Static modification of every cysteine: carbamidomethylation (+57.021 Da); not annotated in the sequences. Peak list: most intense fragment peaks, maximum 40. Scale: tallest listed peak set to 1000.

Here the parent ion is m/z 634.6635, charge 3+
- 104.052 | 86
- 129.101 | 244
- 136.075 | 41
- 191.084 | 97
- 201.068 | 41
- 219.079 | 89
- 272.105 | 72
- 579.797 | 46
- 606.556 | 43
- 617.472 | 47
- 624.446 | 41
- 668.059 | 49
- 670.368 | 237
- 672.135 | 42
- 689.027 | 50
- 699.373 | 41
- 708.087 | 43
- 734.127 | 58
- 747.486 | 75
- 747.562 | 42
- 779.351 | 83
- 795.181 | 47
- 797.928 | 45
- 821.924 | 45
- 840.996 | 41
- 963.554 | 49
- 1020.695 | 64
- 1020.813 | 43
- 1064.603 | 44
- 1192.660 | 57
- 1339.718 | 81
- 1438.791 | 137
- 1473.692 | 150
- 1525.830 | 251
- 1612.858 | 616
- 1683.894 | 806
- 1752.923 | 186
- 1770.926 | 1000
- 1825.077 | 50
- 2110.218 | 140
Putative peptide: MSASSVFQTTDTKSKRK (prob. 99%)
Modified residues: none | Monoisotopic mass: 1900.9677 Da | Error: +0.5 ppm | Share of listed intensity explained: 78% | Bond coverage: 10 of 16 | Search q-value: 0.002 | From protein: Short coiled-coil protein (SCOC, Q9UIL1) | Location: 143-159 | Residues the ladder does not order: T10-D11, T12-K17
Ions assigned: y16 1770.926, y15 1683.894, y14 1612.858, y13 1525.830, y1-H2O 129.101, y11^2 670.368, y16-H2O 1752.923, y12 1438.791, a2 191.084, b2 219.079, immonium M 104.052, y11 1339.718, y6 747.486, b3-H2O 272.105, y10 1192.660, y8 963.554, y14-H2O^2 797.928, y9 1064.603, b2-H2O 201.068

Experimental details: Sample conditions: organism: Homo sapiens infected with Mycobacterium bovis BCG; strain: THP-1; material: macrophage-like cells (PMA-differentiated); treatment: infection with BCG-GFP; extract: HLA class I-bound peptides (W6/32 immunoprecipitation); fraction: pooled odd HPLC fractions. Which protease was used? None; the peptides were measured undigested. Instrument of acquisition: Orbitrap Fusion Lumos.